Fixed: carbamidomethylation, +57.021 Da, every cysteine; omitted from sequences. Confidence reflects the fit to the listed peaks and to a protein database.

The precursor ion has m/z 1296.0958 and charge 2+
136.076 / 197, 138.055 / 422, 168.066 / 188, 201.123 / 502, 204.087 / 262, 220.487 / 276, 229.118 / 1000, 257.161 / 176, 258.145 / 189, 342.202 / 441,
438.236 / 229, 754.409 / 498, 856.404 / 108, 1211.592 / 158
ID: DLLFSDDTECLANLQDTTTYQK
Match probability: 60%
Other contenders: none found
Precursor neutral mass: 2590.177 Da
Annotation:
m/z 438.236: y3
m/z 856.404: y7
m/z 1211.592: y10
m/z 229.118: b2
m/z 342.202: b3
m/z 257.161: y2-H2O
m/z 258.145: y2-NH3
m/z 201.123: a2
m/z 136.076: immonium Y

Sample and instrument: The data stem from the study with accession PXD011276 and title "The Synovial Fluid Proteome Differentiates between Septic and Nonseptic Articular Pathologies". Source species: Equus caballus. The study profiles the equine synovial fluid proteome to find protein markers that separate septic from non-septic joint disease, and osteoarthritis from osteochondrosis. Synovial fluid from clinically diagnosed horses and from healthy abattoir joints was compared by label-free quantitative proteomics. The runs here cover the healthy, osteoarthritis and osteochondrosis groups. Conditions of this sample: material: synovial fluid; health: healthy; collection: post mortem, abattoir; extract: ProteoMiner low-abundance protein enrichment, on-bead tryptic digest. Peptides were generated by digestion with trypsin. The instrument in this experiment was Q Exactive.